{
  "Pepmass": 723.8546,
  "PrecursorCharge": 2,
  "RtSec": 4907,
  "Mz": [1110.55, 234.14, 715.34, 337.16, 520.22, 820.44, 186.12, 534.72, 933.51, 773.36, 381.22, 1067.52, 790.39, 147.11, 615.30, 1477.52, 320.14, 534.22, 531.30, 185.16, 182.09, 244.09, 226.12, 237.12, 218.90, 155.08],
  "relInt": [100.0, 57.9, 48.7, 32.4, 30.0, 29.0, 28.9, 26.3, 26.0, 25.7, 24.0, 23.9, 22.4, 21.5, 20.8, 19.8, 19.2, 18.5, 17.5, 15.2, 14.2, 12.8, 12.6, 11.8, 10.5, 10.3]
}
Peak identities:
| m/z | ion |
|---|---|
| 147.11 | y1 |
| 182.09 | b2-H2O |
| 226.12 | PQ internal |
| 234.14 | y2 |
| 320.14 | b3-NH3 |
| 337.16 | b3 |
| 381.22 | y3 |
| 615.30 | y10-H2O²⁺ |
| 715.34 | p-NH3²⁺ |
| 773.36 | b7-NH3 |
| 790.39 | b7 |
| 1110.55 | y9 |
Best hit: QAHPQIDFEFSK (prob. 90%)
Chemical formula: C66H95N17O20; Error: +0.5 ppm; Bonds covered: 5 of 11; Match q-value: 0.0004; Protein match: histidine kinase (B9G79_04175, A0A1Z3N5S2); Location: 598-609; Neutral mass: 1445.695 Da

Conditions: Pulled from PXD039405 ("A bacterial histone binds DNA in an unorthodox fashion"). Recorded for this sample: organism: Bdellovibrio bacteriovorus; material: cells; extract: whole cell extract; method: Q Exactive, HCD, 120 min gradient. The digesting enzyme was trypsin. Fragmentation by HCD.